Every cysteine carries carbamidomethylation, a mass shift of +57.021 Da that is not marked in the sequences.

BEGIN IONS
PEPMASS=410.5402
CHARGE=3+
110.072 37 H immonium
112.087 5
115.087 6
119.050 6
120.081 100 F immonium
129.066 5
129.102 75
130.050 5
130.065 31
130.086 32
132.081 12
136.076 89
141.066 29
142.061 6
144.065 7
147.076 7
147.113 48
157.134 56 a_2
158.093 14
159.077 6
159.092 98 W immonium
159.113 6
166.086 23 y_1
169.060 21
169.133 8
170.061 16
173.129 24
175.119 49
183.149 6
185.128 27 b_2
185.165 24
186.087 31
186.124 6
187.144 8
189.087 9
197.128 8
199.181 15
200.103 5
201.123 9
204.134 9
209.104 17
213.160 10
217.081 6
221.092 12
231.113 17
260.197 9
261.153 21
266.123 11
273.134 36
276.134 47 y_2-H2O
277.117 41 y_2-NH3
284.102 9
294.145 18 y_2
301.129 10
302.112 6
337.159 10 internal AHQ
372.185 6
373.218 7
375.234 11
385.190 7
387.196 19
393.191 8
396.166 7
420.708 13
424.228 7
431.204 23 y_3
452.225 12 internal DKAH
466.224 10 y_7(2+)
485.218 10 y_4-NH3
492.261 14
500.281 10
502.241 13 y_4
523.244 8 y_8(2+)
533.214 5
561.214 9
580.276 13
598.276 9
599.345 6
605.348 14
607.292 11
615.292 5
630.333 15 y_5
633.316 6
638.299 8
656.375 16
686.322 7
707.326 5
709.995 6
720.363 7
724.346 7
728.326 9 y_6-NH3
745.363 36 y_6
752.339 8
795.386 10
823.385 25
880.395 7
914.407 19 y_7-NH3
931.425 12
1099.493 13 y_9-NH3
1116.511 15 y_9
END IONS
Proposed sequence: LANWDKAHQF (prob. 0.99)
Elemental formula: C57H80N16O15; Calculated mass: 1228.5989 Da; Precursor mass error: -0.1 ppm; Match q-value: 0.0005; Protein's organism: Mus musculus; Cleavage: one end was not made by the enzyme

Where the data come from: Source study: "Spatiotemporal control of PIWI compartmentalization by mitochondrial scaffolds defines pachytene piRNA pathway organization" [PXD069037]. The origin of the sample is Mus musculus. The sample: material: testis; genotype: wild type; time: adult; extract: immunoprecipitate. Protease used: trypsin. Tandem mass spectra were obtained on Q Exactive. These are deconvoluted peaks, so an ion of higher charge, the precursor included, can appear at its 1+ m/z.